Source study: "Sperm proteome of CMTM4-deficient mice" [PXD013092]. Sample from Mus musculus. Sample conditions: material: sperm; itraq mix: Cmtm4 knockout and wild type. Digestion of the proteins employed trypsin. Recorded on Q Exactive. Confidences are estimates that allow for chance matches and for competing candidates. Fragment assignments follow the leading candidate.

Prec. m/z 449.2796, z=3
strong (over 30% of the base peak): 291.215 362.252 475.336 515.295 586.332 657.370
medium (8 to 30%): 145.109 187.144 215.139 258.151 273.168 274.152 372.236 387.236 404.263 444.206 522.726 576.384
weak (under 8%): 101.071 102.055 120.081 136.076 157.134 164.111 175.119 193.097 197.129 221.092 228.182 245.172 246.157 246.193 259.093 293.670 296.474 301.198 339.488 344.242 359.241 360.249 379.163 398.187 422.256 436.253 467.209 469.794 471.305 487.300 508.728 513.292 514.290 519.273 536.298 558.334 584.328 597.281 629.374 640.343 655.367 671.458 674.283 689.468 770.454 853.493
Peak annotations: 362.252 y2+, 586.332 b4+, 291.215 y1+, 515.295 b3+, 657.370 b5+, 475.336 y3+, 576.384 y4+, 187.144 LT-CO internal, 387.236 b2+, 274.152 b1+, 145.109 tag ion, 215.139 LT internal, 487.300 a3+, 197.129 LT-H2O internal, 689.468 y5+, 770.454 b6+, 853.493 b7-H2O+, 558.334 a4+, 246.157 a1+, 102.055 immonium E, 359.241 a2+, 344.242 y2-H2O+, 671.458 y5-H2O+, 101.071 immonium Q, 629.374 a5+, 640.343 b5-NH3+
Peptide call: (+144.10)-EIQAALTLAK(+144.10) (prob. 99%)
Modifications: an iTRAQ 4-plex tag on the N-terminus and an iTRAQ 4-plex tag on K10; Molecular formula: C55[13C]6H108N14[15N]2O17; Theoretical neutral mass: 1344.8220 Da; Error: -3.8 ppm; Matched intensity: 75%; Backbone bonds with an ion: 9 of 9; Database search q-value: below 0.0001; Source protein: 3-hydroxyacyl-CoA dehydrogenase type-2 (Hsd17b10, O08756)